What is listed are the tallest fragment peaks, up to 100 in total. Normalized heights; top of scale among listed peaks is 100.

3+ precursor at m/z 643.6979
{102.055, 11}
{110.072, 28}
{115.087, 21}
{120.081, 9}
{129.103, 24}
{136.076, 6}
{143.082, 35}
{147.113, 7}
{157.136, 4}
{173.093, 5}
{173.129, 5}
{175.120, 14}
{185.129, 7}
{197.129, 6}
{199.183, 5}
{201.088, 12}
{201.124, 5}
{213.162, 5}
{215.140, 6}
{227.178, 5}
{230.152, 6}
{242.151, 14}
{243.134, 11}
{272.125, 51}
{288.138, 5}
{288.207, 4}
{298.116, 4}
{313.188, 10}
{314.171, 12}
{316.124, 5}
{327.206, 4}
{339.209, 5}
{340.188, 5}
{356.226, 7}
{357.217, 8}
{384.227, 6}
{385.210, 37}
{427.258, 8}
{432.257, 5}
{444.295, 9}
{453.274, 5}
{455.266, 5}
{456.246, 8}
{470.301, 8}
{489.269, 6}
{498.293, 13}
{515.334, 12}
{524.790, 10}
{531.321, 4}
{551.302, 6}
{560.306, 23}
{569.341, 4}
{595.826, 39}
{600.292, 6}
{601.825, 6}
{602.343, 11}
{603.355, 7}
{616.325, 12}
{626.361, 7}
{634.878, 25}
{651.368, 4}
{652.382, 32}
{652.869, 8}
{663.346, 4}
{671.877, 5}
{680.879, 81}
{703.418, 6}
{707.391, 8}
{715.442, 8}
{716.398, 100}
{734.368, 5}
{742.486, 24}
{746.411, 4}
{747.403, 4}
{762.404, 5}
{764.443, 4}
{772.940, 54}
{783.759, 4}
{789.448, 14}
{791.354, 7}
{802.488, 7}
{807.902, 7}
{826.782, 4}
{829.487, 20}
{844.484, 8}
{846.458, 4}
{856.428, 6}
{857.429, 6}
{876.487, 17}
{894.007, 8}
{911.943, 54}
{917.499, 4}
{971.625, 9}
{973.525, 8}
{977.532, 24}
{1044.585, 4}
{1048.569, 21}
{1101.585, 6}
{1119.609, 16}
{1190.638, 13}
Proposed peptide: AAELLAGLAAATSHHAGVLR
Match probability: 99%
Mods: none
Chemical formula: C84H141N27O25
Calculated mass: 1928.0592 Da
Intensity explained: 65%
Backbone bonds with an ion: 16 of 19
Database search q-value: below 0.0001
Protein match: ABM domain-containing protein (DVU_0428, Q72EZ0)
Protein positions: 22-41
Order not shown by the fragments: G17-V18
Peak labels: 175.120 y1+, 288.207 y2+, 444.295 y4+, 515.334 y5+, 789.448 y7+, 876.487 y8+, 977.532 y9+, 489.269 y9++, 1048.569 y10+, 524.790 y10++, 1119.609 y11+, 560.306 y11++, 1190.638 y12+, 595.826 y12++, 680.879 y14++, 716.398 y15++, 772.940 y16++, 829.487 y17++, 894.007 y18++, 143.082 b2+, 272.125 b3+, 385.210 b4+, 498.293 b5+, 626.361 b7+, 1101.585 y11-H2O+, 551.302 y11-H2O++, 671.877 y14-H2O++, 707.391 y15-H2O++, 115.087 a2+, 357.217 a4+, 470.301 a5+, 157.136 int LA-CO, 173.093 int AT, 185.129 int LA, 199.183 int LL-CO, 201.088 int AE, 213.162 int VL, 215.140 int EL-CO, 227.178 int LL, 242.151 int LAG, 243.134 int EL, 313.188 int AGLA, 314.171 int AEL, 327.206 int LAAA, 427.258 int AELL, 102.055 immonium E, 110.072 immonium H

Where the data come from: The study's record names Nitratidesulfovibrio vulgaris str. Hildenborough and Methanococcus maripaludis S2. Protease used: trypsin. MS/MS on Orbitrap Exploris 480, fragmentation by HCD.